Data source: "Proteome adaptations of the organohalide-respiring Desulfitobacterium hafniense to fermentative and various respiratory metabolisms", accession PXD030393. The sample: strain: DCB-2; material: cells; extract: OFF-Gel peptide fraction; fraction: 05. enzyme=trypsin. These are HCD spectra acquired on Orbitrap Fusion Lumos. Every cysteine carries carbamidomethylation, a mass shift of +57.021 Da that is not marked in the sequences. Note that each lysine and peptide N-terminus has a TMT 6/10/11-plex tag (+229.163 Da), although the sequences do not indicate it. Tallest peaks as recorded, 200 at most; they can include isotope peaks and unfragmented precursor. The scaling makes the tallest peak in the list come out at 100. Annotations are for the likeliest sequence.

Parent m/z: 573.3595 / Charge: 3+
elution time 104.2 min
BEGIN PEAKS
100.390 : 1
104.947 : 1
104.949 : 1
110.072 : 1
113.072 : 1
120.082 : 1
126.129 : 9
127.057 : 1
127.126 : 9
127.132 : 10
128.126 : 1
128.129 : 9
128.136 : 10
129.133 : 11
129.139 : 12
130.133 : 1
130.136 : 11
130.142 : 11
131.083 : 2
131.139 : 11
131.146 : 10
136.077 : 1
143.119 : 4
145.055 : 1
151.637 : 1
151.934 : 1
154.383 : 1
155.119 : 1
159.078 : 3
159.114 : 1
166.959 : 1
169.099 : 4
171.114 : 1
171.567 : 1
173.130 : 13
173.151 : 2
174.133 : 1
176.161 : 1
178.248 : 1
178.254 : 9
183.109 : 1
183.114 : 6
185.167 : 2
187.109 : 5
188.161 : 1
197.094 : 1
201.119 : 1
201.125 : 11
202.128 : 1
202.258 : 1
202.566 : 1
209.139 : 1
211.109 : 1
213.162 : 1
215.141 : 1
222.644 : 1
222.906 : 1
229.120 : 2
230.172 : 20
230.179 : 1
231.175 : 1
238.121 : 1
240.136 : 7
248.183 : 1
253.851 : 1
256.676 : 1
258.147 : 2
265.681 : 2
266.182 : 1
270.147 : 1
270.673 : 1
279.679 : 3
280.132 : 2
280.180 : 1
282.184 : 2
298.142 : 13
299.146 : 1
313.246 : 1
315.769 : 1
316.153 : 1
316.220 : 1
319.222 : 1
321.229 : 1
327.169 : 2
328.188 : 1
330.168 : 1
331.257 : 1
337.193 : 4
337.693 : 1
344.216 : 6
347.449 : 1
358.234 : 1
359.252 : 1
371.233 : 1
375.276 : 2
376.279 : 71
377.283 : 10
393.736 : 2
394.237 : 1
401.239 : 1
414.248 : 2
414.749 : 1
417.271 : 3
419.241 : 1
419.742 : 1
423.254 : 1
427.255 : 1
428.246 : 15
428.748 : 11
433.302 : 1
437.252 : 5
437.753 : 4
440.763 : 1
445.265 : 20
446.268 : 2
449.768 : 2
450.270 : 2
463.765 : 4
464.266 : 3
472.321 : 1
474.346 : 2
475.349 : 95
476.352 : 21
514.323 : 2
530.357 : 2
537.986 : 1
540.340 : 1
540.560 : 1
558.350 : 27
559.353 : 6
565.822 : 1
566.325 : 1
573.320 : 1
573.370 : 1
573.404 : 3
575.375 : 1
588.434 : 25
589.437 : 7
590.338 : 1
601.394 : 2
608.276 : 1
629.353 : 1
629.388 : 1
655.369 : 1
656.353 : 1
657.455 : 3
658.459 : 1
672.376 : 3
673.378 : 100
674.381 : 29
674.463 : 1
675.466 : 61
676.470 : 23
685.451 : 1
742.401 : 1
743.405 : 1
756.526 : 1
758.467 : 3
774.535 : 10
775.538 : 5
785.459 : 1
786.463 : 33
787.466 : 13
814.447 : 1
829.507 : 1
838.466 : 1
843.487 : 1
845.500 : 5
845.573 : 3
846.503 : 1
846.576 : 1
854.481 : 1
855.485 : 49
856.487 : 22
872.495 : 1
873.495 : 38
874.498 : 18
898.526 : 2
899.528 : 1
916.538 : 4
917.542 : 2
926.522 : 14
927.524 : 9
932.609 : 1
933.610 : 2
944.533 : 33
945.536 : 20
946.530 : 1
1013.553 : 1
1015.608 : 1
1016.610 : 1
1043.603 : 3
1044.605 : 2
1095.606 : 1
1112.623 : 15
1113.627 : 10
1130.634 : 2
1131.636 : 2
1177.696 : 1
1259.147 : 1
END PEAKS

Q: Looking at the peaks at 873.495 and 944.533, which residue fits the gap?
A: Subtraction gives 71.038, which matches the residue mass of alanine (A) (71.037).

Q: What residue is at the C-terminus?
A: Lysine (K).

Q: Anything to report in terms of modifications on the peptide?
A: Nope.

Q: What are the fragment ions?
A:
  376.279 y1 +K
  475.349 y2 +V
  588.434 y3 +L
  675.466 y4 +S
  774.535 y5 +V
  845.573 y6 +A
  932.609 y7 +S
  344.216 b1 +N
  445.265 b2 +T
  558.350 b3 +L
  673.378 b4 +D
  786.463 b5 +L
  873.495 b6 +S
  944.533 b7 +A
  1043.603 b8 +V
  1130.634 b9 +S
  359.252 y1-NH3
  657.455 y4-H2O
  756.526 y5-H2O
  427.255 b2-H2O
  540.340 b3-H2O
  655.369 b4-H2O
  656.353 b4-NH3
  855.485 b6-H2O
  926.522 b7-H2O
  1112.623 b9-H2O
  316.220 a1
  417.271 a2
  530.357 a3
  758.467 a5
  845.500 a6
  916.538 a7
  1015.608 a8
  131.083 int SA-CO
  143.119 int AV-CO
  159.078 int SA
  159.114 int VS-CO
  169.099 int VS-H2O
  171.114 int AV
  173.130 int LS-CO
  183.114 int LS-H2O
  185.167 int LV-CO
  187.109 int VS
  201.125 int LS
  213.162 int LV
  215.141 int TL
  229.120 int LD
  240.136 int SAV-H2O
  258.147 int SAV
  298.142 int DLS-H2O
  316.153 int DLS
  330.168 int TLD
  371.233 int LSAV
  230.172 whole tag
  126.129 tag reporter
  127.126 tag reporter
  127.132 tag reporter
  128.126 tag reporter
  128.129 tag reporter
  128.136 tag reporter
  129.133 tag reporter
  129.139 tag reporter
  130.133 tag reporter
  130.136 tag reporter
  130.142 tag reporter
  131.139 tag reporter
  131.146 tag reporter
  174.133 int LS-CO iso1
  202.128 int LS iso1
  231.175 whole tag iso1
  299.146 int DLS-H2O iso1
  377.283 y1 iso1
  446.268 b2 iso1
  476.352 y2 iso1
  559.353 b3 iso1
  589.437 y3 iso1
  658.459 y4-H2O iso1
  674.381 b4 iso1
  676.470 y4 iso1
  775.538 y5 iso1
  787.466 b5 iso1
  846.503 a6 iso1
  846.576 y6 iso1
  856.487 b6-H2O iso1
  874.498 b6 iso1
  917.542 a7 iso1
  927.524 b7-H2O iso1
  945.536 b7 iso1
  1016.610 a8 iso1
  1044.605 b8 iso1
  1113.627 b9-H2O iso1
  1131.636 b9 iso1

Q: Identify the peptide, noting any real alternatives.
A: {"NTLDLSAVSLVK": "99%"}

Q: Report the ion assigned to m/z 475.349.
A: m/z: 475.349 | Ion: y2 | Description: the last 2 residues (VK), charge 1+

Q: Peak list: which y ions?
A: y1, y2, y3, y4, y5, y6 and y7.